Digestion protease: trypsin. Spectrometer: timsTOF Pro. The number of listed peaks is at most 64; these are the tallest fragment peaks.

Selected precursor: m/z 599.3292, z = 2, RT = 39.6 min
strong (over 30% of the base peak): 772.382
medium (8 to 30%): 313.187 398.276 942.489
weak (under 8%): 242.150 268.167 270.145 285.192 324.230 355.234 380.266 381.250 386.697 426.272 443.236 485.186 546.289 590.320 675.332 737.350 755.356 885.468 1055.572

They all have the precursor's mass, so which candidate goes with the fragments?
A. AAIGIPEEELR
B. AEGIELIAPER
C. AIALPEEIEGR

The peptide is AAIGIPEEELR (A).

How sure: near certain, 99%
Annotated peaks: int(AIG) (242.15) | int(GIP) (268.17) | a4 (285.19) | b4 (313.19) | int(AIGI) (355.23) | int(IGIP) (381.25) | y6^2 (386.70) | a5 (398.28) | b5 (426.27) | y7^2 (443.24) | int(PEEE) (485.19) | y4 (546.29) | p-18^2 (590.32) | y5 (675.33) | y6-17 (755.36) | y6 (772.38) | y7 (885.47) | y8 (942.49) | y9 (1055.57)